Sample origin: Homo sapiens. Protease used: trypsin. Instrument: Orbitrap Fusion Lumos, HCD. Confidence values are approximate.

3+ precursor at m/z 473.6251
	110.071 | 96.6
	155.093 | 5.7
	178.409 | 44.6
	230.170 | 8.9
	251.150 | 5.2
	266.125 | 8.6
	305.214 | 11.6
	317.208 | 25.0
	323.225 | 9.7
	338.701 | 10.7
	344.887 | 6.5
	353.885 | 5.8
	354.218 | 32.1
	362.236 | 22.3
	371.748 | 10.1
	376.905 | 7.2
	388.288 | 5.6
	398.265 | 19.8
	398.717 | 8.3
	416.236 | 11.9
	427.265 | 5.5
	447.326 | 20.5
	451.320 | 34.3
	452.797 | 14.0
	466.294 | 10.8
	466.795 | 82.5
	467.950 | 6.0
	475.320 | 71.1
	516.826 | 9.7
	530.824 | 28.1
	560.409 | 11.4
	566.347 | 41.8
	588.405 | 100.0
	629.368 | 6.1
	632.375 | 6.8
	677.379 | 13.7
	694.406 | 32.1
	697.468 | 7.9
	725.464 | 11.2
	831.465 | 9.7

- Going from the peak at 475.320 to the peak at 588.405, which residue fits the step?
  The match is leucine or isoleucine (L/I): gap 113.085, residue mass 113.084.

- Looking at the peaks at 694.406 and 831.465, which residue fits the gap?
  It works out to 137.059, which fits histidine (H) (residue mass 137.059).

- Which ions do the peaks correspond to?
  451.320	y1 +K[+304.2071]
566.347	y2 +D
694.406	y3 +Q
831.465	y4 +H
416.236	y4²⁺
362.236	b1 +[+304.2071]-G
475.320	b2 +I
588.405	b3 +L
725.464	b4 +H
427.265	b5²⁺ +Q
677.379	y3-NH3
338.701	y3-H2O²⁺
447.326	a2
560.409	a3
697.468	a4
467.950	precursor-NH3³⁺
251.150	int LH
266.125	int HQ
110.071	H immonium
305.214	cleaved tag

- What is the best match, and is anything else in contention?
  [+304.2071]-GILHQDK[+304.2071]
Confidence: confident
Alternatives: none found

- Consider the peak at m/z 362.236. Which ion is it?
  Identity of m/z 362.236: b1 - the first residue (G), charge 1+.